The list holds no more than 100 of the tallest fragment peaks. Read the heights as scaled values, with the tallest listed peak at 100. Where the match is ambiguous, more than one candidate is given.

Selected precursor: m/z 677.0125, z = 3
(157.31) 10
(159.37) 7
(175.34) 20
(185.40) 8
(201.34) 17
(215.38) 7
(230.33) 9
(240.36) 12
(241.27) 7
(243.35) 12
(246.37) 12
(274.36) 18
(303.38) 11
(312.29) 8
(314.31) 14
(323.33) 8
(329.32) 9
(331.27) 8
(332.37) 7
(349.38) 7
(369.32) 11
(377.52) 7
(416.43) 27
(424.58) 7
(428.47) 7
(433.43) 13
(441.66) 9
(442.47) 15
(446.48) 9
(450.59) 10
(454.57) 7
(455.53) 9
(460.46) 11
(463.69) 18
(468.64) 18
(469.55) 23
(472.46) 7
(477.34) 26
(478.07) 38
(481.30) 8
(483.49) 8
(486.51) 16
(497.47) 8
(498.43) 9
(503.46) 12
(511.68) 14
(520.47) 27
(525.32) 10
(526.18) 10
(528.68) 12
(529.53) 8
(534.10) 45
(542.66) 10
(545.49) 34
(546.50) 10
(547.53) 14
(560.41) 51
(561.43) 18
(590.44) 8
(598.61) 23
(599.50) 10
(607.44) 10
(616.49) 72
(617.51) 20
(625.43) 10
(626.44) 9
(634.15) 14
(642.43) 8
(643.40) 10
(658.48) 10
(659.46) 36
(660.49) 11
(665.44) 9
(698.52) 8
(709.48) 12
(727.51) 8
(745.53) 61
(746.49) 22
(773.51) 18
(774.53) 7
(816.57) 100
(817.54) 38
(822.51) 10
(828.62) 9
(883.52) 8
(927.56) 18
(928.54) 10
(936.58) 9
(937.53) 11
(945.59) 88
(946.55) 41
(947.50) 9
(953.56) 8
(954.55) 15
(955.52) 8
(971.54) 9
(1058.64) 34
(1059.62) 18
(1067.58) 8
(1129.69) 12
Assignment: QKKEEQEALEAEAELQR
Assignment confidence: 0.99
Not ruled out: none close
Modifications: none | Calculated monoisotopic mass: 2028.0124 Da | Precursor error: +1.6 ppm | Intensity explained: 43% | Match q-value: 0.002 | Protein: Uncharacterized protein (Tb10.26.0630, Q389K6) | Residues: 913-929 | Taxon: Trypanosoma brucei | Stretches of unproven order: Q1-E7
Peak annotations:
175.34: y1
303.38: y2
416.43: y3
545.49: y4
616.49: y5
745.53: y6
816.57: y7
945.59: y8
1058.64: y9
1129.69: y10
971.54: b8
486.51: b8²⁺
607.44: b10²⁺
727.51: y6-H2O
625.43: b5-H2O
883.52: b7-NH3
953.56: b8-H2O
534.10: b9-H2O²⁺
546.50: y4 iso1
617.51: y5 iso1
746.49: y6 iso1
817.54: y7 iso1
946.55: y8 iso1
1059.62: y9 iso1

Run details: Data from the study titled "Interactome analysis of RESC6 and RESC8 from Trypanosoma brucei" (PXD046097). Sample organism: Trypanosoma brucei. Experimental condition: strain: procyclic form 29-13; material: mitochondrial extract; extract: streptavidin pulldown of biotinylated proteins; genotype: RESC6-TurboID, RESC14 RNAi. Cleavage enzyme: trypsin. Which instrument and fragmentation? Orbitrap Fusion Lumos and HCD. MS2 resolution: low (0.5 m/z tolerance).